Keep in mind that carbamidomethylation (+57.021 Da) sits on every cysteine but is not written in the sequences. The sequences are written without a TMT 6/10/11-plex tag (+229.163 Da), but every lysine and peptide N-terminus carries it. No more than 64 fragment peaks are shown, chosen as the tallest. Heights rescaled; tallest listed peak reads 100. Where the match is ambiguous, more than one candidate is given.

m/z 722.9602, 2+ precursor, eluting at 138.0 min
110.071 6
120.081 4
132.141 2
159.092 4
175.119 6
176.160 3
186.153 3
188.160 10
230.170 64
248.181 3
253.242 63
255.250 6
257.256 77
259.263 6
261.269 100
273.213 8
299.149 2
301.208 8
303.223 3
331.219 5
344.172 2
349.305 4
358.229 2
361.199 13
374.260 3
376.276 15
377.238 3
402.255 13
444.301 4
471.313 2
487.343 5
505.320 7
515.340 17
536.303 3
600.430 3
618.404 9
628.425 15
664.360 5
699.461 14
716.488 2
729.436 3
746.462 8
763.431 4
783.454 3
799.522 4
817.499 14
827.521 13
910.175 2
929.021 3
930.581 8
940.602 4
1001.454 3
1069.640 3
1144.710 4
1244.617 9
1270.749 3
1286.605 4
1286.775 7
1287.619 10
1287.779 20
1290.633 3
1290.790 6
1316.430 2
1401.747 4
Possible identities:
1. ATLLAQIEK - 99%
Monoisotopic mass: 1443.9067 Da | Species: Mytilus galloprovincialis | Neutral mass: 1443.906 Da | Order taken from the database: none
Annotated peaks: 230.170 intact tag, 273.213 a1, 301.208 b1, 374.260 a2, 376.276 y1, 402.255 b2, 487.343 a3, 505.320 y2, 515.340 b3, 600.430 a4, 618.404 y3, 628.425 b4, 699.461 b5, 729.436 y4-NH3, 746.462 y4, 799.522 a6, 817.499 y5, 827.521 b6, 930.581 y6, 940.602 b7, 1069.640 b8, 1144.710 y8

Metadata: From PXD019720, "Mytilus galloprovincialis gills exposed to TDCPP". The specimen is from Mytilus galloprovincialis. Recorded for this sample: run type: fraction series; material: gills; mixed conditions: control, solvent control (acetone) and TDCPP 10 µg/L at 7 and 28 days; extract: high pH reversed-phase peptide fraction; fraction: fraction 6. The enzyme used for digestion was trypsin. MS instrument: LTQ Orbitrap Elite.